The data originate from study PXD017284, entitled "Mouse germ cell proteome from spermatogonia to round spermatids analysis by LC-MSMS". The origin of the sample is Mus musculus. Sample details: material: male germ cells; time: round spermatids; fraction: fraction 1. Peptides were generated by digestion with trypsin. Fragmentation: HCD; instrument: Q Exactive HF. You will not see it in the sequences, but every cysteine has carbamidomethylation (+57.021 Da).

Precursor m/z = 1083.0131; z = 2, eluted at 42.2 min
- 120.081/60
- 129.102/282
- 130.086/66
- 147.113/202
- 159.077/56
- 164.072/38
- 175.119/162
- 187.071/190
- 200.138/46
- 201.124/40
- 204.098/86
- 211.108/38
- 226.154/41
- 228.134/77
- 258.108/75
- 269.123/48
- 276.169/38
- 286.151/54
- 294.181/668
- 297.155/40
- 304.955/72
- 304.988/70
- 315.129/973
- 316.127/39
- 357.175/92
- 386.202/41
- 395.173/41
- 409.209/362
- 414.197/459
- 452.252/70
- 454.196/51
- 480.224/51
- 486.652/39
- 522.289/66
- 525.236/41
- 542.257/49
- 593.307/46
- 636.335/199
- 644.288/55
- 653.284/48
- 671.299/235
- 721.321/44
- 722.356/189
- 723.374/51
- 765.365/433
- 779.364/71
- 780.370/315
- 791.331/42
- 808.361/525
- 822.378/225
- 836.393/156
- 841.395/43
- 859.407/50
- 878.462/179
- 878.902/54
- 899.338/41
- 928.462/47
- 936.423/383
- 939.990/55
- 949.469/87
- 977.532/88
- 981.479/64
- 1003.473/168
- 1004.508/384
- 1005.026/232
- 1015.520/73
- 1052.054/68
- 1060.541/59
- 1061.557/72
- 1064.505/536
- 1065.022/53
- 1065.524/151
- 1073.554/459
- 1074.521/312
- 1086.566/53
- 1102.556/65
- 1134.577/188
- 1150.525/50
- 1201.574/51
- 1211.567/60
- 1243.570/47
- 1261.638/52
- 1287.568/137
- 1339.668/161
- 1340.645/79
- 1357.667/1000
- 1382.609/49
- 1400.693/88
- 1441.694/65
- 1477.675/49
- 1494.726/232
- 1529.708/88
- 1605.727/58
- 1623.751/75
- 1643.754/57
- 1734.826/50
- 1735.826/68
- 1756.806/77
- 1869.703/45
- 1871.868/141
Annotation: 147.113 = y(1)+ +K | 294.181 = y(2)+ +F | 409.209 = y(3)+ +D | 522.289 = y(4)+ +I | 636.335 = y(5)+ +N | 765.365 = y(6)+ +E | 878.462 = y(7)+ +L | 1015.520 = y(8)+ +H | 1102.556 = y(9)+ +S | 1357.667 = y(12)+ +PSA | 1494.726 = y(13)+ +H | 1623.751 = y(14)+ +E | 187.071 = b(2)+ +DA | 315.129 = b(3)+ +Q | 414.197 = b(4)+ +V | 542.257 = b(5)+ +Q | 671.299 = b(6)+ +E | 808.361 = b(7)+ +H | 1150.525 = b(11)+ | 1287.568 = b(12)+ +H | 644.288 = b(12)++ | 1529.708 = b(14)+ +LE | 1643.754 = b(15)+ +N | 822.378 = b(15)++ | 1756.806 = b(16)+ +I | 878.902 = b(16)++ | 1871.868 = b(17)+ +D | 936.423 = b(17)++ | 129.102 = y(1)-H2O+ | 130.086 = y(1)-NH3+ | 276.169 = y(2)-H2O+ | 1339.668 = y(12)-H2O+ | 1340.645 = y(12)-NH3+ | 1734.826 = y(15)-NH3+ | 981.479 = y(17)-NH3++ | 525.236 = b(5)-NH3+ | 653.284 = b(6)-H2O+ | 791.331 = b(7)-NH3+ | 159.077 = a(2)+ | 386.202 = a(4)+ | 1074.521 = precursor-NH3++ | 200.138 = internal QV-CO | 228.134 = internal QV | 258.108 = internal QE | 357.175 = internal VQE | 593.307 = internal PSASHL | 120.081 = imm. F | 1735.826 = y(15)-NH3+ isotope
Top hit: DAQVQEHPSASHLENIDFK
How sure: confident, 99%
Mods: none
Calculated mass: 2164.0185 Da
Explained intensity: 63%
Bond coverage: 15 of 18
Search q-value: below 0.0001
Species: Mus musculus
Measured neutral mass: 2164.012 Da
Residues the ladder does not order: D1-A2, P8-A10